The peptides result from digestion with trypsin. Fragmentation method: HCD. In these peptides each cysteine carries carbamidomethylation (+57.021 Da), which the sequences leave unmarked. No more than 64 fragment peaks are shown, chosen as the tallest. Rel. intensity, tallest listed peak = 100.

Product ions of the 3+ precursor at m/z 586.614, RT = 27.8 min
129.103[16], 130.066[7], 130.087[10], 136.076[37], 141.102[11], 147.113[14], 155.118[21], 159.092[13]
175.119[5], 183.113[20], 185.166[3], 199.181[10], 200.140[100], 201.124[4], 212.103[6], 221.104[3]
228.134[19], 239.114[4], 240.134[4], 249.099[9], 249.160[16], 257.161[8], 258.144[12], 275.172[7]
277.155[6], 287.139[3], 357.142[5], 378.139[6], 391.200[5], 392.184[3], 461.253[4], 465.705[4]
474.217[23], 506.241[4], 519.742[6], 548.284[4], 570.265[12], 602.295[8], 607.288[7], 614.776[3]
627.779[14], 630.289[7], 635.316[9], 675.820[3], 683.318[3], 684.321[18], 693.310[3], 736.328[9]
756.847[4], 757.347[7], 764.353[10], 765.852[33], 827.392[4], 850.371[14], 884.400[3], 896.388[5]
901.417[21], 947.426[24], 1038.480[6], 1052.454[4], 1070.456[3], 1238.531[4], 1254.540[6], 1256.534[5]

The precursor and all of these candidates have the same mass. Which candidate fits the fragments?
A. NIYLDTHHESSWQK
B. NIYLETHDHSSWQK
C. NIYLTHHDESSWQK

Candidate A. b and y ions matched: 16 for A, 11 for B and 12 for C.

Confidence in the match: very high, 99%
Peak annotations: 129.103 [y1-18] | 130.087 [y1-17] | 136.076 [immonium Y] | 147.113 [y1] | 159.092 [immonium W] | 200.140 [a2] | 221.104 [internal TH-18] | 228.134 [b2] | 239.114 [internal TH] | 249.160 [internal IY-28] | 257.161 [y2-18] | 258.144 [y2-17] | 275.172 [y2] | 277.155 [internal IY] | 391.200 [b3] | 392.184 [internal YLD] | 461.253 [y3] | 519.742 [y8(2+)] | 548.284 [y4] | 570.265 [y9(2+)] | 627.779 [y10(2+)] | 635.316 [y5] | 684.321 [y11(2+)] | 756.847 [y12-18(2+)] | 757.347 [y12-17(2+)] | 764.353 [y6] | 765.852 [y12(2+)] | 901.417 [y7] | 1038.480 [y8] | 1254.540 [y10]